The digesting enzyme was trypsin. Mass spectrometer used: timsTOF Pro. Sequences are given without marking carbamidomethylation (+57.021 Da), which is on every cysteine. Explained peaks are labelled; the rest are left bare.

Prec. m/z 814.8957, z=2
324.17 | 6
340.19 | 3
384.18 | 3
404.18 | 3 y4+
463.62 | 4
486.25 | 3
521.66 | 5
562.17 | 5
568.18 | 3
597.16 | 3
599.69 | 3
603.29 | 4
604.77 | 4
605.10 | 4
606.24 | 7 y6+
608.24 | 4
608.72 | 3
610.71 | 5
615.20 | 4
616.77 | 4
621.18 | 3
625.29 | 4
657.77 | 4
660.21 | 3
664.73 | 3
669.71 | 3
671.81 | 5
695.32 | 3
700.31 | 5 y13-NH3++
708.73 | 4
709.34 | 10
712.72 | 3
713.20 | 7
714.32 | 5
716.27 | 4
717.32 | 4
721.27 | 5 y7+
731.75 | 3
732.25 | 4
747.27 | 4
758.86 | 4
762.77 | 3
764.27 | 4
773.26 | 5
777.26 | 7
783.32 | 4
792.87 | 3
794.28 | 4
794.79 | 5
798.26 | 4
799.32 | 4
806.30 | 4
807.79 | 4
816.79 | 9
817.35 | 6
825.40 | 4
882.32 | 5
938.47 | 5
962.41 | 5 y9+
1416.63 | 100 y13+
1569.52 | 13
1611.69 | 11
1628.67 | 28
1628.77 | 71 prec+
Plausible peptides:
1. LVPNKDQLDSDGDGR, probable, 90%
Modified residues: none; Elemental formula: C66H109N21O27; Calculated monoisotopic mass: 1627.7802 Da; Precursor mass error: -2.0 ppm; Backbone bonds with an ion: 5 of 14; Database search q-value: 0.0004; Measured neutral mass: 1627.777 Da; Order not shown by the fragments: L1-V2, P3-D6, Q7-L8, S10-D11, G12-R15